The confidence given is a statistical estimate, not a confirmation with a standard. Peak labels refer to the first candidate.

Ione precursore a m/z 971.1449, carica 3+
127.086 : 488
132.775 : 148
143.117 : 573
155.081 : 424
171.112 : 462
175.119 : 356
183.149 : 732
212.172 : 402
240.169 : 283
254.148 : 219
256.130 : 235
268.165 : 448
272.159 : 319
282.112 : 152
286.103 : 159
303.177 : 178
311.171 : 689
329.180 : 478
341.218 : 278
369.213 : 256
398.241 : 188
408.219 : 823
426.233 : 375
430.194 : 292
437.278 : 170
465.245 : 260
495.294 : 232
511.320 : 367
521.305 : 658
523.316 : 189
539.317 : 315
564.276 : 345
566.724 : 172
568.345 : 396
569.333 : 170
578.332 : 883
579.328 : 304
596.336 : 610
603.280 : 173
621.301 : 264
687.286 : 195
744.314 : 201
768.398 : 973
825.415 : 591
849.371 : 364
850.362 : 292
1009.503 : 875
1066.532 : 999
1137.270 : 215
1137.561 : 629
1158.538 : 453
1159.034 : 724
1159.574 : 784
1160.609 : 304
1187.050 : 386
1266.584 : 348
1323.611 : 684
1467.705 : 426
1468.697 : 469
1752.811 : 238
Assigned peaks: y1 = 175.119; y3 = 303.177; y8 = 768.398; y9 = 825.415; y11 = 1009.503; y12 = 1066.532; y13 = 1137.561; y15 = 1323.611; y26²⁺ = 1158.538; y27²⁺ = 1187.050; b2 = 171.112; b3 = 272.159; b4 = 329.180; b5 = 426.233; b6 = 539.317; b7 = 596.336; b3-H2O = 254.148; b4-H2O = 311.171; b5-H2O = 408.219; b6-H2O = 521.305; b7-H2O = 578.332; a2 = 143.117; a5 = 398.241; a6 = 511.320; a7 = 568.345; GP-CO internal = 127.086; GP internal = 155.081; TGP internal = 256.130; GPI internal = 268.165; P(ox)GD internal = 286.103; LTGP internal = 369.213; DKGE internal = 430.194; b7-H2O iso1 = 579.328; y26²⁺ iso1 = 1159.034
Proposed sequence: GLTGPIGP(ox)P(ox)GPAGAP(ox)GDKGEAGPSGPP(ox)GPTGAR
Match probability: 15%
Competing matches: GLTGPIGPP(ox)GP(ox)AGAP(ox)GDKGEAGPSGPP(ox)GPTGAR [15%]
These differ only in where the modification sits.

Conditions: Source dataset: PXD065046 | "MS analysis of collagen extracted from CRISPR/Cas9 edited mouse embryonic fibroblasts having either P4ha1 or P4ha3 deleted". The sample was prepared from Mus musculus. Collagen was purified from the medium of CRISPR/Cas9 edited mouse embryonic fibroblasts lacking P4ha1 or P4ha3, and analysed by LC-MS/MS to assess proline and 4-hydroxyproline content. The design compares knockout lines with wild type cells. Sample conditions: material: purified collagen from cell culture medium. Proteins were proteolysed with trypsin. Spectra were recorded on Q Exactive HF using HCD fragmentation.